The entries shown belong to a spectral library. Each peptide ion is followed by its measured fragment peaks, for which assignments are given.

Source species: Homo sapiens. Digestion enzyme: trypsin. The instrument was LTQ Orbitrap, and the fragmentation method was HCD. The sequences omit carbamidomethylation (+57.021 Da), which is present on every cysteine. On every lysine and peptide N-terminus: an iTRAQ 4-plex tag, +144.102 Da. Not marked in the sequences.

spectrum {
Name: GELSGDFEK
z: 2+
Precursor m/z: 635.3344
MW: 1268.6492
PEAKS
101.088 = 85
103.054 = 53
110.071 = 141
112.087 = 22
120.081 = 112 [imm F]
127.086 = 32
129.065 = 33
132.080 = 20
136.075 = 45
141.065 = 20
141.102 = 47
143.081 = 21
145.109 = 157 [whole tag]
155.081 = 29
158.092 = 39
159.091 = 22
163.119 = 19
164.118 = 25
167.081 = 20
167.093 = 74
169.097 = 19
171.076 = 34
174.135 = 46 [a1]
175.119 = 66
181.060 = 22
181.097 = 26
190.097 = 23
197.128 = 19
202.130 = 68 [b1]
209.139 = 30
228.182 = 24
237.134 = 23
246.143 = 37
246.194 = 32
274.188 = 27 [y1-17]
287.219 = 19
290.161 = 28
291.215 = 393 [y1]
301.199 = 35
303.180 = 71 [a2]
308.172 = 28
315.214 = 30
330.191 = 20
331.174 = 141 [b2]
334.151 = 99
348.235 = 87
352.162 = 41
362.252 = 21
365.195 = 20
367.257 = 22
378.245 = 19
386.253 = 39
388.233 = 23
388.268 = 75
395.252 = 47
402.247 = 156 [y2-18]
404.298 = 42
405.258 = 22
413.202 = 34
416.265 = 51 [a3]
419.203 = 35
419.272 = 20
420.257 = 59 [y2]
422.255 = 19
436.231 = 143
444.260 = 116 [b3]
460.217 = 19
488.234 = 34
495.320 = 21
501.278 = 25
502.241 = 30
507.743 = 21
513.280 = 39 [b4-18]
518.341 = 38
531.293 = 29 [b4]
533.341 = 29
549.316 = 24 [y3-18]
550.293 = 20 [y3-17]
565.273 = 53
567.329 = 123 [y3]
588.317 = 29 [b5]
600.812 = 19
602.294 = 34
609.348 = 239
618.335 = 38
626.828 = 63 [parent-17^2]
637.014 = 33
644.312 = 69
645.307 = 39
649.305 = 58
662.325 = 999
700.354 = 22
703.340 = 61 [b6]
704.344 = 78
739.381 = 36 [y5]
740.378 = 39
743.483 = 21
752.381 = 22
826.406 = 26 [y6]
827.412 = 44
}
Est. probability: 99%

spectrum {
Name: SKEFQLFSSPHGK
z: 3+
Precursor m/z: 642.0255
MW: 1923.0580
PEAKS
100.084 = 25
101.088 = 96
103.054 = 114
110.071 = 454 [imm H]
119.049 = 42
120.081 = 197 [imm F]
122.071 = 40
129.065 = 26
130.065 = 71
132.080 = 46
136.076 = 98
141.065 = 27
141.102 = 59
145.109 = 196 [whole tag]
158.092 = 31
159.091 = 30
163.119 = 188
167.092 = 135 [internal HG-28]
175.119 = 83
195.087 = 39 [internal HG]
204.134 = 34
217.109 = 76
223.082 = 27
235.119 = 97 [internal PH]
243.151 = 79 [y3^2]
246.193 = 45
248.143 = 99
280.177 = 45
291.215 = 440 [y1]
301.199 = 45
303.197 = 48
317.193 = 161 [b3^2]
330.225 = 33 [y2-18]
348.236 = 816 [y2]
362.252 = 37
376.730 = 121
378.246 = 37
388.270 = 67
390.728 = 128 [b4^2]
392.263 = 44
399.241 = 193
401.266 = 26
402.246 = 134 [internal KE]
405.226 = 27
420.258 = 26
427.844 = 30
427.879 = 29
440.760 = 313
445.291 = 44
452.746 = 32
454.256 = 38
454.757 = 999 [b5^2]
455.221 = 30
458.267 = 30
466.769 = 59
475.338 = 39
485.294 = 349 [y3]
488.283 = 26
489.281 = 29
495.278 = 82
497.302 = 83
497.804 = 86
506.277 = 26
507.784 = 61
511.299 = 187 [b6^2]
515.781 = 73
521.287 = 39
534.300 = 33
547.310 = 30
564.337 = 46 [y4-18]
570.835 = 42
582.347 = 308 [y4]
585.335 = 51
593.335 = 128
619.342 = 78 [b8-18^2]
619.844 = 116 [b8-18^2+i]
625.328 = 29
628.351 = 29 [b8^2]
628.852 = 31 [b8^2+i]
630.353 = 82
631.289 = 26
633.383 = 98 [b3]
636.355 = 157 [parent-17^3]
653.856 = 30
654.360 = 44
663.362 = 27
669.378 = 51 [y5]
681.038 = 26
720.391 = 37 [b10^2]
748.096 = 28
752.451 = 27 [a4]
756.413 = 166 [y6]
765.399 = 45
769.745 = 29
774.409 = 57
780.446 = 84 [b4]
809.407 = 50
903.476 = 29 [y7]
908.506 = 71 [b5]
1041.563 = 47
}
Est. probability: 99%

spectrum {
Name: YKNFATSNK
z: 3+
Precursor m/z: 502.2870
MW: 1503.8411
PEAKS
101.088 = 179
103.054 = 138
120.081 = 125 [imm F]
122.071 = 95
129.102 = 55
130.065 = 117
130.086 = 48
132.080 = 62
136.076 = 226 [imm Y]
138.065 = 40
141.102 = 75
145.109 = 531 [whole tag]
150.066 = 56
155.081 = 46
158.092 = 79
163.119 = 623
167.093 = 522
169.097 = 46
173.531 = 45
175.119 = 258
176.081 = 49
195.087 = 50
221.103 = 51
226.118 = 49
228.182 = 143
236.085 = 43
246.192 = 81
274.188 = 110 [y1-17]
280.178 = 209 [a1]
291.215 = 942 [y1]
299.061 = 159
301.200 = 184
308.171 = 51 [b1]
319.248 = 64
333.712 = 106
344.976 = 66
347.710 = 261 [b3^2]
348.236 = 140
356.721 = 76
359.202 = 65
362.252 = 64
370.257 = 41
370.716 = 110
374.254 = 63
378.247 = 138
388.231 = 220 [y2-17]
388.266 = 414
392.262 = 105
398.732 = 69
402.247 = 187
404.300 = 50
405.258 = 270 [y2]
407.246 = 999
408.217 = 54
410.261 = 42
421.244 = 491 [b4^2]
428.274 = 94
436.236 = 56
436.739 = 75
442.764 = 96
444.675 = 41
451.250 = 41
456.762 = 304 [b5^2]
463.260 = 47
467.754 = 60
469.635 = 341
474.276 = 57 [y3-18]
476.296 = 171
485.272 = 42
488.271 = 44
490.610 = 47
490.942 = 50
492.290 = 407 [y3]
496.285 = 300 [parent-18^3]
498.280 = 93 [b6-18^2]
504.329 = 128
506.273 = 114
523.269 = 115
538.323 = 59
539.307 = 59
550.310 = 42
566.318 = 54
584.310 = 40
587.294 = 63
593.338 = 427 [y4]
595.272 = 45
599.342 = 42 [y8^2]
599.845 = 48 [y8^2+i]
608.318 = 40
631.900 = 40
632.396 = 56
641.316 = 41
664.376 = 207 [y5]
669.388 = 76
680.378 = 83
680.876 = 357
694.416 = 75 [b3]
697.368 = 41
698.366 = 46
706.351 = 64
}
Est. probability: 99%

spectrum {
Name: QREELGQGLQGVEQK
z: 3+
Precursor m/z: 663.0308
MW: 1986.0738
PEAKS
101.087 = 106
110.071 = 175
120.080 = 62
129.065 = 58
129.101 = 57
136.075 = 113
140.081 = 57
141.065 = 86
141.101 = 71
143.080 = 90
143.117 = 74
145.060 = 61
145.108 = 284 [whole tag]
148.891 = 60
153.065 = 64
158.092 = 108 [internal GQ-28]
163.119 = 165
166.060 = 69
167.081 = 64
167.092 = 65
168.076 = 69
169.060 = 77
171.076 = 103
173.531 = 79
175.119 = 222
186.086 = 60 [internal GQ]
195.076 = 57
216.145 = 82
228.182 = 58
235.118 = 121
246.192 = 88
260.136 = 81
265.661 = 88
274.186 = 74 [y1-17]
279.659 = 95 [b3^2]
291.214 = 999 [y1]
304.162 = 60
329.229 = 71
330.182 = 85
344.180 = 183 [b4^2]
345.224 = 88
348.237 = 83
375.163 = 338
386.250 = 295
400.722 = 80 [b5^2]
401.262 = 297 [y2-18]
402.245 = 822 [y2-17]
406.241 = 87
407.730 = 168 [y6-18^2]
416.263 = 67
419.274 = 154 [y2]
420.254 = 56
422.254 = 55
429.233 = 118 [b6^2]
429.268 = 61 [b2]
437.747 = 227
457.325 = 249
477.272 = 84
479.265 = 288
485.319 = 378
490.767 = 238
493.261 = 538 [b7^2]
496.250 = 140
499.263 = 95
507.777 = 98
513.276 = 186
513.765 = 76
521.773 = 746 [b8^2]
530.305 = 615 [y3-18]
548.315 = 376 [y3]
553.313 = 63
564.319 = 71
564.822 = 105
578.315 = 87 [b9^2]
578.817 = 111 [b9^2+i]
586.827 = 69
594.385 = 90
598.403 = 150
642.344 = 253 [b10^2]
642.845 = 375 [b10^2+i]
647.385 = 184 [y4]
652.022 = 79
653.337 = 87
654.371 = 85
657.364 = 158
657.693 = 393
659.359 = 59 [a4]
670.367 = 224
670.853 = 161 [b11^2]
671.361 = 244 [b11^2+i]
680.370 = 89
682.377 = 64
687.356 = 103 [b4]
704.405 = 761 [y5]
720.892 = 79
726.352 = 116
800.441 = 64 [b5]
814.455 = 59 [y6-18]
815.442 = 163 [y6-17]
857.463 = 105 [b6]
}
Est. probability: 98%

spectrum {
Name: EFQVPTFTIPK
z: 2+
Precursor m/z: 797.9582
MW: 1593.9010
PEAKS
101.088 = 37
103.054 = 47
119.049 = 11
120.081 = 139 [imm F]
125.071 = 10
126.055 = 12
129.066 = 17
130.049 = 13
130.065 = 28
132.081 = 21
136.076 = 38
141.102 = 21
145.109 = 187 [whole tag]
153.066 = 10
153.102 = 16
155.081 = 12
159.076 = 10
159.091 = 10
167.081 = 14
171.076 = 14
171.112 = 22 [internal PT-28]
175.119 = 20
181.061 = 15
181.097 = 40 [internal PT-18]
185.092 = 17
195.113 = 13
199.108 = 36 [internal PT]
213.087 = 34
226.119 = 13
228.182 = 27
231.113 = 11
238.119 = 11
246.157 = 39 [a1]
246.192 = 18
274.152 = 67 [b1]
276.150 = 30
284.124 = 13
291.215 = 219 [y1]
301.199 = 18
313.188 = 26
328.166 = 19
332.161 = 16
348.237 = 20
358.208 = 37
362.252 = 12
370.257 = 91 [y2-18]
378.249 = 12
387.264 = 11
388.267 = 999 [y2]
404.301 = 69
421.220 = 76 [b2]
423.219 = 48
429.213 = 31
438.247 = 58
461.321 = 15
501.352 = 37 [y3]
508.310 = 31
519.329 = 16
521.284 = 77 [a3]
536.301 = 33
542.297 = 14
549.279 = 343 [b3]
559.328 = 10
605.324 = 264
614.364 = 10
620.352 = 61 [a4]
625.309 = 13
628.341 = 23
630.337 = 16 [b4-18]
632.412 = 20
648.347 = 196 [b4]
724.396 = 10
752.392 = 19
770.398 = 14
947.569 = 15 [y7]
}
Est. probability: 99%